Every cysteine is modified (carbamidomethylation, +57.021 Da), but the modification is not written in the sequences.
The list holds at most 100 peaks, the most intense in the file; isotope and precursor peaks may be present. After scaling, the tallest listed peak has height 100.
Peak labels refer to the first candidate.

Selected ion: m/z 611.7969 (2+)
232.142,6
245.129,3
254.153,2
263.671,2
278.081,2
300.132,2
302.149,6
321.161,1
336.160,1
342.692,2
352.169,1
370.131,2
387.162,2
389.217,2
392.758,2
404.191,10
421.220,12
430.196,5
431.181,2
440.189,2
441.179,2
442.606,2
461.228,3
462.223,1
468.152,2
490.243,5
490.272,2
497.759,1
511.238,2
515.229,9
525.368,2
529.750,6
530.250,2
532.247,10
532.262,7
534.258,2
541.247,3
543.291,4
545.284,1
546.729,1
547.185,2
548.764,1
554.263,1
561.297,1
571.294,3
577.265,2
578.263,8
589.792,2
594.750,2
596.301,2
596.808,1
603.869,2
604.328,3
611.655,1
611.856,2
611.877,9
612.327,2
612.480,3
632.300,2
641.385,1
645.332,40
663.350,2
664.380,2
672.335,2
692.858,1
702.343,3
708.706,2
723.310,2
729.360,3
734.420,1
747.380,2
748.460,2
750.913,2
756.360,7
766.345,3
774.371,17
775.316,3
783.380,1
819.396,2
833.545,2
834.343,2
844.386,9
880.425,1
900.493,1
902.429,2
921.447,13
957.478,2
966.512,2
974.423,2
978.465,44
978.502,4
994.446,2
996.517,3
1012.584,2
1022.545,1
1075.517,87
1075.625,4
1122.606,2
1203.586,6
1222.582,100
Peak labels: 1222.582 (precursor+); 1075.517 (y10+); 978.465 (y9+); 645.332 (y6+); 774.371 (y7+); 921.447 (y8+); 532.247 (y5+); 404.191 (y4+); 515.229 (y5-NH3+); 578.263 (b5+); 756.360 (y7-H2O+); 529.750 (y10-NH3++); 232.142 (y2+); 302.149 (b3+); 461.228 (y8++); 245.129 (b2+); 819.396 (b7+); 387.162 (y4-NH3+); 530.250 (y10-NH3++ M+1); 672.335 (int(PGFELQ)); 974.423 (b9-NH3+)
Top candidate: FPGFELQGDGR
Posterior probability: 99%
Alternatives: -
Molecular formula: C55H79N15O17
Theoretical neutral mass: 1221.5778 Da
Mass error: +1.2 ppm
Explained intensity: 66%
Bond coverage: 8 of 10
From protein: Fibulin-2 (Fbln2, P37889)
Protein positions: 622-632
Precursor neutral mass: 1221.579 Da
Termini: one end was not made by the enzyme
Residues whose order the peaks leave open: G8-D9, G10-R11

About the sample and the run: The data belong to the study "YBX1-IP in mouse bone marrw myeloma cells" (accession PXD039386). The sample is from Mus musculus. Proteins interacting with YBX1 were immunoprecipitated from total lysate of mouse bone marrow myeloma cells using a YBX1 antibody and identified by mass spectrometry. The sample: material: bone marrow myeloma cells; treatment: immunoprecipitation with anti-YBX1 antibody; extract: YBX1 immunoprecipitate, in-gel trypsin digest. Peptides were produced with trypsin as the protease. Instrument: Q Exactive HF (fragmentation by CID).